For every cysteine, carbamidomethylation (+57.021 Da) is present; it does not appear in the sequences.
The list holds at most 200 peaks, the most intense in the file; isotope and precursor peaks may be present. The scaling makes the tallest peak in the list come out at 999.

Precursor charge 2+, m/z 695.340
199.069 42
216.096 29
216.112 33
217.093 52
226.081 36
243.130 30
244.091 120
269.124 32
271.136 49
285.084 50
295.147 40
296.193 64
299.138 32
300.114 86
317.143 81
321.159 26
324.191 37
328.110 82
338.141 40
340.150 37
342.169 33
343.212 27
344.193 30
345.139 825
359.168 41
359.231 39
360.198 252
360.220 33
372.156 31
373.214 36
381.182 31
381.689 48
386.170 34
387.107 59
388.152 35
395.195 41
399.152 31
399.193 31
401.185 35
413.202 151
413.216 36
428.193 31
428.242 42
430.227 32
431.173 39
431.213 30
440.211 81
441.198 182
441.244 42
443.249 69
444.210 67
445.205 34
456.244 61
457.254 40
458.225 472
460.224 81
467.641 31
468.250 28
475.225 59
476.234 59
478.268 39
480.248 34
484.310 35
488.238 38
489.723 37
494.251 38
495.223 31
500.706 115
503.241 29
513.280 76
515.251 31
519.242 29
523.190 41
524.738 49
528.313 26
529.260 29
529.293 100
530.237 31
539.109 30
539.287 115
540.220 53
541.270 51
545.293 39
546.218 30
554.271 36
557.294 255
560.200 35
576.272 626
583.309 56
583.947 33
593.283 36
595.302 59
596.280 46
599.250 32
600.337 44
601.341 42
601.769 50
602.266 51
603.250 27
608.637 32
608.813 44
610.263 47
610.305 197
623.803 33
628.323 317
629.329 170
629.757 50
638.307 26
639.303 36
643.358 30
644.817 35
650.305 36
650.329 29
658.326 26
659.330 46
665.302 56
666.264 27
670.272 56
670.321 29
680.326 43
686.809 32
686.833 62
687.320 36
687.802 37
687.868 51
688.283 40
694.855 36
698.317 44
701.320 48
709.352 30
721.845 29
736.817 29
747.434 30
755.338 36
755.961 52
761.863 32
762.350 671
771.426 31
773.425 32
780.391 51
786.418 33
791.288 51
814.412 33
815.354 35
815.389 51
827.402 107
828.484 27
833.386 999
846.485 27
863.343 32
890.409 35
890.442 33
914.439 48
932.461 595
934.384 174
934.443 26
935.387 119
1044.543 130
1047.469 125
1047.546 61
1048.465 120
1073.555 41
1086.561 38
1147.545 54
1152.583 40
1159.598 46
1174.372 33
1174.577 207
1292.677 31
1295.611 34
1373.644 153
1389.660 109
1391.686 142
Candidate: TNELVAWTDGAGR
Match confidence: 99%
Monoisotopic mass: 1388.6684 Da
Matched intensity: 48%
Bond coverage: 9 of 12
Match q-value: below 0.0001
Source protein: Aspartokinase (CCNA_00886, A0A0H3C6R1)
Residues: 47-59
Taxon: Caulobacter vibrioides
Order taken from the database: G10-R13
Fragment assignments: 360.198 y_4, 475.225 y_5 +D, 576.272 y_6 +T, 762.350 y_7 +W, 833.386 y_8 +A, 932.461 y_9 +V, 1174.577 y_11 +EL, 644.817 y_12++ +N, 216.096 b_2 +TN, 345.139 b_3 +E, 458.225 b_4 +L, 557.294 b_5 +V, 628.323 b_6 +A, 814.412 b_7 +W, 914.439 y_9-H2O, 199.069 b_2-NH3, 328.110 b_3-NH3, 440.211 b_4-H2O, 441.198 b_4-NH3, 317.143 a_3, 430.227 a_4, 529.293 a_5, 600.337 a_6, 226.081 int NE-H2O, 244.091 int NE, 359.168 int AWT, 456.244 int NELV, 629.329 b_6 isotope

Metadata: Biological source: Caulobacter vibrioides NA1000. Sample details: strain: NA1000; material: whole cells. Digestion: trypsin. Spectra were acquired on timsTOF Pro.